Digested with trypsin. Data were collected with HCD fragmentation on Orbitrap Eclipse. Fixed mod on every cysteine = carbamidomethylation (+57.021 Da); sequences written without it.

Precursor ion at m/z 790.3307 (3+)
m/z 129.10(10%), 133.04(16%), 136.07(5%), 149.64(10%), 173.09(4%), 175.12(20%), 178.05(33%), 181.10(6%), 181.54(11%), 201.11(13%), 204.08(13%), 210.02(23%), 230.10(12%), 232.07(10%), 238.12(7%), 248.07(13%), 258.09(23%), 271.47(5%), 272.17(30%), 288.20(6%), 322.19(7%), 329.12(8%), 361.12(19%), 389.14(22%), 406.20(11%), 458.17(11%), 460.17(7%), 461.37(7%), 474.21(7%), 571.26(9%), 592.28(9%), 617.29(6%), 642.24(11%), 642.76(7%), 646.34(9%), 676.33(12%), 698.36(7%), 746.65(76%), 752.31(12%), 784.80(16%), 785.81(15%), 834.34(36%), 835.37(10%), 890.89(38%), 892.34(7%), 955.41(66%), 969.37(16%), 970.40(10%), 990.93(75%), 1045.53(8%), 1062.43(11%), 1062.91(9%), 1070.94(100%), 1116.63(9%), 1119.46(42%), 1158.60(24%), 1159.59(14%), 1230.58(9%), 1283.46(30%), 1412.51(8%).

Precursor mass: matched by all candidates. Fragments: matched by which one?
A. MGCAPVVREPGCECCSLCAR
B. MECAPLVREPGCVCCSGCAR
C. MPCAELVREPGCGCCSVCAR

C - MPCAELVREPGCGCCSVCAR.

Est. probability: 0.99
What each peak is:
  1070.94 y18++
  746.65 y19+++
  990.93 y17++
  955.41 y16++
  1119.46 y19++
  890.89 y15++
  834.34 y14++
  1283.46 y11+
  258.09 int. PC
  389.14 b3+
  175.12 y1+
  784.80 y13++
  133.04 imm C(cam)
  969.37 y8+
  248.07 int. CS
  201.11 a2+
  752.31 y6+
  230.10 int. PC-CO
  458.17 int. PCAE
  1062.43 b18++
  642.24 y11++
  592.28 y5+
  329.12 int. PCA
  1412.51 y12+
  460.17 b4+